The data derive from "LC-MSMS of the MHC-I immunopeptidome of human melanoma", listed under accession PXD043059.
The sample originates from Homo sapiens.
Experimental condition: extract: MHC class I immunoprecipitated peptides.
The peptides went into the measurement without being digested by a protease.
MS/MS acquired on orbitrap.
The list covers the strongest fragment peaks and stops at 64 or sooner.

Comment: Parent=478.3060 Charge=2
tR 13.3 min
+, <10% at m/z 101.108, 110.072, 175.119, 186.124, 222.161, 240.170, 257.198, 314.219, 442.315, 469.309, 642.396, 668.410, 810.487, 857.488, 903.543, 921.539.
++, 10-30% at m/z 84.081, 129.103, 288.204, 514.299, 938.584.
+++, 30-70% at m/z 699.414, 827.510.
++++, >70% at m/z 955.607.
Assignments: 175.12 = y1 | 288.20 = y2 | 514.30 = y4 | 642.40 = y5 | 699.41 = y6 | 827.51 = y7 | 257.20 = b2 | 314.22 = b3 | 442.32 = b4 | 668.41 = b6 | 810.49 = y7-NH3 | 240.17 = b2-NH3 | 101.11 = a1 | 955.61 = prec | 186.12 = internal KG | 84.08 = Imm-K-NH3
Candidate sequences:
1) KKGKPELR - 99%
Modifications: none
Theoretical neutral mass: 954.5974 Da
Precursor error: -0.0 ppm
Share of listed intensity explained: 87%
Organism: Homo sapiens
Neutral mass: 954.597 Da
Residues the ladder does not order: P5-E6